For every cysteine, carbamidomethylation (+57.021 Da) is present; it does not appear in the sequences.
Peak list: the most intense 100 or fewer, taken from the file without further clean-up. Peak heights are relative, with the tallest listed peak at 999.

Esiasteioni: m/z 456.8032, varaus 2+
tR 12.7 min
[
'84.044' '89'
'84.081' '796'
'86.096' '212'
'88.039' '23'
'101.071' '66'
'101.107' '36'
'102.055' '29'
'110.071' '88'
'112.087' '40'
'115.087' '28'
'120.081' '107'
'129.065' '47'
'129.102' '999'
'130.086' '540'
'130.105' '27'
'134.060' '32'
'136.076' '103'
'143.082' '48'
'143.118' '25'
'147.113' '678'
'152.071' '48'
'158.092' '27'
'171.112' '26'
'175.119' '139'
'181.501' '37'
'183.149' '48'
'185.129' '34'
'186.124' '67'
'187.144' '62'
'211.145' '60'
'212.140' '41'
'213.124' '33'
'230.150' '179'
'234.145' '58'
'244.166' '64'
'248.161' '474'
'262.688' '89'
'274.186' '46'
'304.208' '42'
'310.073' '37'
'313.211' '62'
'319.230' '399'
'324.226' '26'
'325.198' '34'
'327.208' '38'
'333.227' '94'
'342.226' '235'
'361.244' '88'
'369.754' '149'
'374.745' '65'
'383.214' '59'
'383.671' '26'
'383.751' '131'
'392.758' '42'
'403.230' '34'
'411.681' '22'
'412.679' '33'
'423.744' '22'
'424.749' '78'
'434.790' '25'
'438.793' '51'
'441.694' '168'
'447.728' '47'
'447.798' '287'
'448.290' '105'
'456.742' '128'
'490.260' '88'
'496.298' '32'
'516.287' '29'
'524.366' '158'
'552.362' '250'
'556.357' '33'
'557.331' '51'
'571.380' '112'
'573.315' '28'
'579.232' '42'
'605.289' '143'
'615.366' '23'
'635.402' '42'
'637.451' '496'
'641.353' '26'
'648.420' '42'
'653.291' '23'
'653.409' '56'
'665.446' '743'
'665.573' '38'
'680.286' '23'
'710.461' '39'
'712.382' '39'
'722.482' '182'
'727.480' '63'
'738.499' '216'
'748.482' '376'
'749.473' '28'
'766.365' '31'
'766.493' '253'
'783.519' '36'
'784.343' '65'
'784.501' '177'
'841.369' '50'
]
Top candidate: GKRPLLTK
How sure: almost certain
Other contenders: none in contention
Intensity explained: 66% | Cleavages seen: 5 of 7 | From protein: UDP-N-acetylmuramoyl-L-alanyl-D-glutamate--2,6-diaminopimelate ligase MurE homolog, chloroplastic (KIW84_070875, A0A9D4ZSV2) | Residues: 615-622 | Taxon: Pisum sativum | Measured neutral mass: 911.592 Da | Stretches of unproven order: G1-K2, P4-L5
Ions assigned: Imm-K-NH3 = 84.08, Imm-L/I = 86.10, Imm-K = 101.11, Imm-R-NH3 = 112.09, y1-H2O = 129.10, y1-NH3 = 130.09, y1-H2O+i = 130.11, y1 = 147.11, int(PL-CO) = 183.15, b2 = 186.12, int(PL) = 211.15, y2-H2O = 230.15, y2 = 248.16, int(PLL) = 324.23, b3-NH3 = 325.20, b6(2+) = 333.23, b3 = 342.23, y3 = 361.24, b7-H2O(2+) = 374.75, b7(2+) = 383.75, prec-H2O(2+) = 447.80, prec-NH3(2+) = 448.29, a5 = 524.37, b5 = 552.36, y5 = 571.38, a6 = 637.45, b6-NH3 = 648.42, b6 = 665.45, y6-NH3 = 710.46, y6 = 727.48, a7 = 738.50, b7-H2O = 748.48, b7-NH3 = 749.47, b7 = 766.49

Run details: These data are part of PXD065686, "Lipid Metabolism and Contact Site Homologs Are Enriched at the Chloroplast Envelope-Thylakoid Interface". Organism: Lathyrus oleraceus. Conditions of this sample: material: chloroplast membrane fraction; extract: sucrose gradient membrane fraction, in-gel tryptic digest. Proteolysis: trypsin. Instrument used: Orbitrap Eclipse.